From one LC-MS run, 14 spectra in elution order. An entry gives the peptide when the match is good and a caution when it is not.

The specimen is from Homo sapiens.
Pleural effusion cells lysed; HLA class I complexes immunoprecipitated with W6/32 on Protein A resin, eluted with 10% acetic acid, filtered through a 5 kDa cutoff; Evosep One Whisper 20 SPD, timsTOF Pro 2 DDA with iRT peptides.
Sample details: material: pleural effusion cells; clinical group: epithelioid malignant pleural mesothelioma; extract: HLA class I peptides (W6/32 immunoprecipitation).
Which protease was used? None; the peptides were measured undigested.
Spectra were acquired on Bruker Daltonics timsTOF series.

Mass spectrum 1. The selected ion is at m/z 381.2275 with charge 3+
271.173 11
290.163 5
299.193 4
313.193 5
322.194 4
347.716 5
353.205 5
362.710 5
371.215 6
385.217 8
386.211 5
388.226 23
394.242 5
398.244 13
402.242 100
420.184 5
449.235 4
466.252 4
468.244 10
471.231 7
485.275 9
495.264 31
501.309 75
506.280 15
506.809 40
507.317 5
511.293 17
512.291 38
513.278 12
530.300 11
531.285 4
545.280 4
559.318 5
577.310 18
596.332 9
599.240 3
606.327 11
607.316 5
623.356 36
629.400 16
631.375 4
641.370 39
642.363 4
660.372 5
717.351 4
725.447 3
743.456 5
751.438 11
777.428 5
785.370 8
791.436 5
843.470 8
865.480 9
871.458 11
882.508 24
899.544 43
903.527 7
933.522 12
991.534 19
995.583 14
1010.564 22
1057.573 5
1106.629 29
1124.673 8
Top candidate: ELRNKVNRL
Match probability: 99%
Close rivals: none
Mass error: -10.6 ppm
What each peak is:
271.173 y2-NH3
385.217 y3-NH3
402.242 y3
485.275 a4
495.264 b4-H2O
501.309 y4
506.809 y8++
507.317 y8++ isotope
513.278 b4
623.356 b5-H2O
629.400 y5
641.370 b5
642.363 b5 isotope
743.456 y6
882.508 y7-NH3
899.544 y7
995.583 y8-NH3
1010.564 b8

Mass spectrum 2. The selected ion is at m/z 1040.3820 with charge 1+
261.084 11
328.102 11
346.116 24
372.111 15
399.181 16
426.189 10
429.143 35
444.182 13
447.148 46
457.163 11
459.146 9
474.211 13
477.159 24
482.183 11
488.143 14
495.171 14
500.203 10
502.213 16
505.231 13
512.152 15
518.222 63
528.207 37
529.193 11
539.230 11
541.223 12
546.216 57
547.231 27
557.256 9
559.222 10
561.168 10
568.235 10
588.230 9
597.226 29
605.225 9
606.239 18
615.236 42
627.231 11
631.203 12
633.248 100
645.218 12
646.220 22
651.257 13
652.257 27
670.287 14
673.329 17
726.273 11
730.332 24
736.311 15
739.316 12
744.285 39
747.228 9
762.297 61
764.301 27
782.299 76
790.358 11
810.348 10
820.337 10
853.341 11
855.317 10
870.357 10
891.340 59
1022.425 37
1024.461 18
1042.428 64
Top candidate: EEMGVSEEM
Match probability: 99%
Close rivals: none
Mass error: -8.7 ppm
What each peak is:
261.084 y2-H2O
346.116 internal SEE
429.143 b4-H2O
447.148 b4
477.159 y4-H2O
495.171 y4
518.222 a5
528.207 b5-H2O
546.216 b5
615.236 b6-H2O
633.248 b6
651.257 y6
744.285 b7-H2O
762.297 b7
764.301 y7-H2O
782.299 y7
891.340 b8

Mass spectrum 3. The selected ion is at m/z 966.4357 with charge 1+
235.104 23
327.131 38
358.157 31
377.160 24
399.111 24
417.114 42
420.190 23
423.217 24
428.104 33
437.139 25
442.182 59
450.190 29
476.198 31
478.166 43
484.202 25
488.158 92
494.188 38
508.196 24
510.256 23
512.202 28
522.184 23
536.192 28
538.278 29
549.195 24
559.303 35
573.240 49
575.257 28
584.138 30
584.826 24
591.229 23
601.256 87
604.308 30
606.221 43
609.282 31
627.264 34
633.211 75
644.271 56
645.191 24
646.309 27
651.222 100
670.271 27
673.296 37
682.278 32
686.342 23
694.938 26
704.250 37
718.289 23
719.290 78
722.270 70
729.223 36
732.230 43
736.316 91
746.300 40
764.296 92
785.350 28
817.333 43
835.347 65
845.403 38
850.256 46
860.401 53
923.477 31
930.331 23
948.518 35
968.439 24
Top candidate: FSEDGDAIL
Match probability: 85%
Close rivals: none
Mass error: -6.0 ppm
What each peak is:
235.104 b2
508.196 a5
536.192 b5
633.211 b6-H2O
651.222 b6
704.250 b7-H2O
722.270 b7
817.333 b8-H2O
835.347 b8

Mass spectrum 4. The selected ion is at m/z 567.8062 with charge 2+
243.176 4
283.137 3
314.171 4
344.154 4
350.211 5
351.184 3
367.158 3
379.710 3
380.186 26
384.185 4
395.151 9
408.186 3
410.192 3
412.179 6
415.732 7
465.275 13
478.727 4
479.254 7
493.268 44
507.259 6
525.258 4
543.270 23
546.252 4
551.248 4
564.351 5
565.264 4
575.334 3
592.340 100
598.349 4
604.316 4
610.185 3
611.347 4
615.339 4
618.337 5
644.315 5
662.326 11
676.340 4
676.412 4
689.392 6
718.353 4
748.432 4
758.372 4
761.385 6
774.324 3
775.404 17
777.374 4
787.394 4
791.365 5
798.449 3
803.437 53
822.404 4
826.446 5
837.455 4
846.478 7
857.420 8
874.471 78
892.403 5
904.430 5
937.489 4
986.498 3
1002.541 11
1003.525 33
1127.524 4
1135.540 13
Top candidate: LEHIVPNAEL
Match probability: 99%
Close rivals: none
Mass error: -9.0 ppm
What each peak is:
283.137 internal PNA
314.171 y3-H2O
350.211 internal HIV
380.186 b3
412.179 internal PNAE
465.275 a4
479.254 internal EHIV
493.268 b4
525.258 y5-H2O
543.270 y5
564.351 a5
592.340 b5
689.392 b6
803.437 b7
846.478 a8
874.471 b8
986.498 b9-NH3
1003.525 b9

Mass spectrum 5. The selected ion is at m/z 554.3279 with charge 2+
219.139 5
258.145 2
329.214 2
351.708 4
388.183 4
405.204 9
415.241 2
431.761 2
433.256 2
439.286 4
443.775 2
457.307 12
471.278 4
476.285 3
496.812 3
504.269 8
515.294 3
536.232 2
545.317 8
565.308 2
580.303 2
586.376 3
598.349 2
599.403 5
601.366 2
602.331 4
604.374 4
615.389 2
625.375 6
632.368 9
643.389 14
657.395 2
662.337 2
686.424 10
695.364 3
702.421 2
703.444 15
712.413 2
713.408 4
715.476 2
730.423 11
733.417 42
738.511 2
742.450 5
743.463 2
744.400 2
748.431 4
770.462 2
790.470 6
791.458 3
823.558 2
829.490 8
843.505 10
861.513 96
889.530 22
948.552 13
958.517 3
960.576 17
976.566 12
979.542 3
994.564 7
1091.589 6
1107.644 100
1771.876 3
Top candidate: FVKTKVWSL
Match probability: 99%
Close rivals: none
Mass error: -6.8 ppm
What each peak is:
219.139 y2
329.214 internal VKT
405.204 y3
457.307 internal VKTK
476.285 b4
504.269 y4
515.294 internal TKVW
545.317 p-H2O++
586.376 b5-H2O
604.374 b5
632.368 y5
686.424 b6-NH3
703.444 b6
733.417 y6
843.505 y7-H2O
861.513 y7
889.530 b7
948.552 a8
958.517 b8-H2O
960.576 y8
976.566 b8
1107.644 p

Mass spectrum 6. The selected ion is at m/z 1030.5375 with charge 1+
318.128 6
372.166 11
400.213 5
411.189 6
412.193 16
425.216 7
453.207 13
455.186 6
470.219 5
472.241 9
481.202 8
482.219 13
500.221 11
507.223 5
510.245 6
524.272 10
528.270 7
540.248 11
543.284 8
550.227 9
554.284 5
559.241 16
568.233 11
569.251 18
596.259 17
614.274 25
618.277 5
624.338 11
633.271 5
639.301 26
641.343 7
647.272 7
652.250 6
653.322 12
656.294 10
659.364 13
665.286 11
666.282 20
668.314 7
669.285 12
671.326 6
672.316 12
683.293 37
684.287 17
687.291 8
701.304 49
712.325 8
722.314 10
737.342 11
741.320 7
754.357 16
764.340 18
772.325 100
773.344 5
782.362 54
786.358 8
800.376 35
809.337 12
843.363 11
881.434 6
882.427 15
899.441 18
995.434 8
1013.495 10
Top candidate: EEIQNSVVL
Match probability: 99%
Close rivals: none
Mass error: -3.9 ppm
What each peak is:
372.166 b3
400.213 internal NSVV
472.241 a4
482.219 b4-H2O
500.221 b4
596.259 b5-H2O
614.274 b5
641.343 y6-H2O
659.364 y6
683.293 b6-H2O
684.287 b6-NH3
701.304 b6
782.362 b7-H2O
800.376 b7
881.434 b8-H2O
882.427 b8-NH3
899.441 b8
1013.495 p-NH3

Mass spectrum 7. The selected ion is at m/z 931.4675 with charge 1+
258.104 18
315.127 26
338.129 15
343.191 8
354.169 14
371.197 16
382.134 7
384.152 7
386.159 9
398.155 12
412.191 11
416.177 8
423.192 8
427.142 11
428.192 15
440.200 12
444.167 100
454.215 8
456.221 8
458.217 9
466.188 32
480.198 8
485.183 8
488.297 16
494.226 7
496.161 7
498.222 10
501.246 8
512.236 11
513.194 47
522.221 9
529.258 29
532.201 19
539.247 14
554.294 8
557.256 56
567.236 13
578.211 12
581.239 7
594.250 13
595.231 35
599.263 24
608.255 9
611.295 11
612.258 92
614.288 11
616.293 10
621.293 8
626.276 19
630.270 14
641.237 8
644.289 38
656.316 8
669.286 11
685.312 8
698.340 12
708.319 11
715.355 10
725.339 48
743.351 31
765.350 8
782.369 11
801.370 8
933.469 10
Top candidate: GEQEISVGL
Match probability: 99%
Close rivals: none
Mass error: -6.0 ppm
What each peak is:
315.127 b3
416.177 a4
427.142 b4-NH3
444.167 b4
458.217 internal QEIS
488.297 y5
529.258 a5
539.247 b5-H2O
557.256 b5
616.293 a6
626.276 b6-H2O
644.289 b6
715.355 a7
725.339 b7-H2O
743.351 b7
782.369 b8-H2O

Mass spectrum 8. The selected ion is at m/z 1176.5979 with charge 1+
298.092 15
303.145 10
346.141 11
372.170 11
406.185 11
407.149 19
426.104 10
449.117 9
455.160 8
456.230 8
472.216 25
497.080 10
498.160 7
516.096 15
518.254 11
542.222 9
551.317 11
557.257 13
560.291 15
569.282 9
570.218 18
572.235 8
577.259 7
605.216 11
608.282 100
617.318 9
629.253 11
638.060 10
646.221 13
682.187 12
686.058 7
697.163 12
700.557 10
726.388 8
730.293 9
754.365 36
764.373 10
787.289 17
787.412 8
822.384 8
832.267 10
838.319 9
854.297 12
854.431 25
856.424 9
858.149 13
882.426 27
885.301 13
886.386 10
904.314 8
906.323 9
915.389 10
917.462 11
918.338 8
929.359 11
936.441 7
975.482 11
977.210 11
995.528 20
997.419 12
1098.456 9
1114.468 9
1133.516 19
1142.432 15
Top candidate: FLEQVHQLY
Match probability: 90%
Close rivals: none
Mass error: -5.9 ppm
What each peak is:
518.254 b4
560.291 y4
617.318 b5
726.388 a6
754.365 b6
787.412 y6
854.431 a7
882.426 b7
995.528 b8

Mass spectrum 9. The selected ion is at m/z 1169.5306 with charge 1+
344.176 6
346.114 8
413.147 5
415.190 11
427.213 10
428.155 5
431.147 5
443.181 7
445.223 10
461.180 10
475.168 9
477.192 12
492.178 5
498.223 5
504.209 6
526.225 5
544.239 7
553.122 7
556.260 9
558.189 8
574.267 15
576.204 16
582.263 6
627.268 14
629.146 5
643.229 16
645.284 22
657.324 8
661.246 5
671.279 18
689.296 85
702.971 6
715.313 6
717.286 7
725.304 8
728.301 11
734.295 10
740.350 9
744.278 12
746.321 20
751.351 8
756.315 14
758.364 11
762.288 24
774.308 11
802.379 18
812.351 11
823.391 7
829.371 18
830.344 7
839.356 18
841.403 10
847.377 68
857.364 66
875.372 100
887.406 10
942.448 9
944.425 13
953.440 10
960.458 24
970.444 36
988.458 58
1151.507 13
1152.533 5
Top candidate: LTETEDWLY
Match probability: 99%
Close rivals: none
Mass error: -4.7 ppm
What each peak is:
344.176 b3
413.147 internal EDW-H2O
415.190 internal DWL
427.213 b4-H2O
431.147 internal EDW
445.223 b4
461.180 internal TETE
475.168 internal ETED
544.239 internal EDWL
556.260 b5-H2O
574.267 b5
671.279 b6-H2O
689.296 b6
725.304 y5
847.377 a7
857.364 b7-H2O
875.372 b7
960.458 a8
970.444 b8-H2O
988.458 b8
1151.507 p-H2O

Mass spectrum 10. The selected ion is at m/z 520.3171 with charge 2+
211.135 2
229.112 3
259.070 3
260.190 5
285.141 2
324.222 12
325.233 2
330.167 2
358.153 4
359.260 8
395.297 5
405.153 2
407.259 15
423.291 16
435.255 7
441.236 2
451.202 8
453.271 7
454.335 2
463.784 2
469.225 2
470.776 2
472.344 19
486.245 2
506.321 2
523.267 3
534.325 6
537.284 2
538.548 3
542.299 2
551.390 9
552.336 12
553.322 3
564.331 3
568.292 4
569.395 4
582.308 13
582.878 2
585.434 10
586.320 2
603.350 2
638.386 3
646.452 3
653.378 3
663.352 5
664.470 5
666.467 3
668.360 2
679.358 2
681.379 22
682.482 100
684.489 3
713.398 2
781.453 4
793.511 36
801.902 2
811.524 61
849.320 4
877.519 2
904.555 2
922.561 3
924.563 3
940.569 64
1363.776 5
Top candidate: VEEPLLVKL
Match probability: 99%
Close rivals: none
Mass error: -12.3 ppm
What each peak is:
229.112 b2
260.190 y2
324.222 internal PLL
330.167 a3
358.153 b3
359.260 y3
423.291 internal PLLV
453.271 internal EPLL
454.335 y4-H2O
469.225 internal EEPL
470.776 y8++
472.344 y4
551.390 internal PLLVK
568.292 b5
585.434 y5
653.378 a6
663.352 b6-H2O
681.379 b6
682.482 y6
793.511 y7-H2O
811.524 y7
922.561 y8-H2O
940.569 y8

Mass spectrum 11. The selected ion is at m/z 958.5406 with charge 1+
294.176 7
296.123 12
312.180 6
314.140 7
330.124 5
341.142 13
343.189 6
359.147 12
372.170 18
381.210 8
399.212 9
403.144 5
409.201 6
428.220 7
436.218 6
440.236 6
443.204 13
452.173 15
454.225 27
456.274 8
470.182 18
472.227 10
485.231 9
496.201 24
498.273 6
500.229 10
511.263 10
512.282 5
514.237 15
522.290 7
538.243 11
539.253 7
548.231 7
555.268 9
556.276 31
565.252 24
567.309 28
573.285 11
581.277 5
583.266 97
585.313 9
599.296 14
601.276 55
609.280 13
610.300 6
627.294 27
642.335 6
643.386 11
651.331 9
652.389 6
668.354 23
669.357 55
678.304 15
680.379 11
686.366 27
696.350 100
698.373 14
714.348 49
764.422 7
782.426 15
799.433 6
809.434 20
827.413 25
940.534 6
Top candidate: LIDGDSLLI
Match probability: 55%
Close rivals: LEEAGTILL (35%)
What each peak is (best match):
381.210 b4-H2O
399.212 b4
514.237 b5
573.285 a6
583.266 b6-H2O
601.276 b6
686.366 a7
696.350 b7-H2O
714.348 b7
809.434 b8-H2O
940.534 p-H2O

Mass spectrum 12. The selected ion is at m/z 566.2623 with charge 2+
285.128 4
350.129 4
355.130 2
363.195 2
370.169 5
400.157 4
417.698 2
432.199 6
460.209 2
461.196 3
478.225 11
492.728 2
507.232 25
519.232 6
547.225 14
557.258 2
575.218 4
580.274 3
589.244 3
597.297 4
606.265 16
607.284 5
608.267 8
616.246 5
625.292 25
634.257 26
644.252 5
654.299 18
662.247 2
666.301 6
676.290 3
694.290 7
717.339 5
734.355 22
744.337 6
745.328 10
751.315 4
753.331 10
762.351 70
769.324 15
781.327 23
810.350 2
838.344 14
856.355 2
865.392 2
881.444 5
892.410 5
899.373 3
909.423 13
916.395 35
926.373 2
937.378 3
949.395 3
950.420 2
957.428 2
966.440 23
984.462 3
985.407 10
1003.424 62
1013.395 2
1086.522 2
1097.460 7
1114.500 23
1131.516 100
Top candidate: KSFDFHFGF
Match probability: 99%
Close rivals: none
Mass error: -7.5 ppm
What each peak is:
285.128 internal FH
350.129 internal SFD
363.195 b3
370.169 y3
400.157 internal DFH
432.199 internal FHF
461.196 b4-NH3
478.225 b4
507.232 y4
547.225 internal FDFH
557.258 p-H2O++
597.297 a5
607.284 b5-H2O
608.267 b5-NH3
625.292 b5
654.299 y5
734.355 a6
744.337 b6-H2O
745.328 b6-NH3
751.315 y6-H2O
762.351 b6
769.324 y6
909.423 b7
916.395 y7
966.440 b8
985.407 y8-H2O
1003.424 y8
1131.516 p

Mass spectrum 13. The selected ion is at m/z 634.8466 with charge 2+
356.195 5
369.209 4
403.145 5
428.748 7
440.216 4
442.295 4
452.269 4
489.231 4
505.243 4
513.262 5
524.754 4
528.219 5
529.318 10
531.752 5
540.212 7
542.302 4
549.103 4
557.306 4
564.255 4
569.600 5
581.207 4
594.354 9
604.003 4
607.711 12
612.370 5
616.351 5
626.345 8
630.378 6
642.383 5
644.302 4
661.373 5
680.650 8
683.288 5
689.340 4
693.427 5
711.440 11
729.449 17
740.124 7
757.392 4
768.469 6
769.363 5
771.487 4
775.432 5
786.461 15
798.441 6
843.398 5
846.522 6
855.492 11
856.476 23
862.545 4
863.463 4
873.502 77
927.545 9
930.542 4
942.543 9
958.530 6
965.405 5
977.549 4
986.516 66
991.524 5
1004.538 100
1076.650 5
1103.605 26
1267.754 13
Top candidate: KTLVSTVGSMVF
Match probability: 99%
Close rivals: none
Mass error: -4.7 ppm
What each peak is:
428.748 b9-NH3++
442.295 b4
529.318 b5
612.370 b6-H2O
626.345 p-NH3++
630.378 b6
711.440 b7-H2O
729.449 b7
768.469 b8-H2O
786.461 b8
855.492 b9-H2O
856.476 b9-NH3
873.502 b9
986.516 b10-H2O
1004.538 b10
1103.605 b11

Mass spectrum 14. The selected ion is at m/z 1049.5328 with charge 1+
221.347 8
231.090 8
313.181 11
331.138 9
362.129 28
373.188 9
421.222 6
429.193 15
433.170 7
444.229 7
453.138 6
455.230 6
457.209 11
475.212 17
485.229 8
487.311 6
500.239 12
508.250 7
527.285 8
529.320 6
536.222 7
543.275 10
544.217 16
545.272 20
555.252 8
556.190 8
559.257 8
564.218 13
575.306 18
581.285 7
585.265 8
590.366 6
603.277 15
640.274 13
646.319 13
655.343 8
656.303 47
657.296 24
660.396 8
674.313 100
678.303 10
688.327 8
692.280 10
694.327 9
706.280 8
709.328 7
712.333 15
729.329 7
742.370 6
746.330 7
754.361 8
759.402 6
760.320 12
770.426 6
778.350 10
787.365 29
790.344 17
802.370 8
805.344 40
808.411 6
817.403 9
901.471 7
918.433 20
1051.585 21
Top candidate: TEMLQAMIL
Match probability: 99%
Close rivals: none
Mass error: -4.0 ppm
What each peak is:
231.090 b2
313.181 internal LQA
331.138 internal QAM
362.129 b3
373.188 internal MLQ
457.209 b4-H2O
475.212 b4
575.306 y5
585.265 b5-H2O
603.277 b5
646.319 a6
656.303 b6-H2O
657.296 b6-NH3
674.313 b6
787.365 b7-H2O
805.344 b7
918.433 b8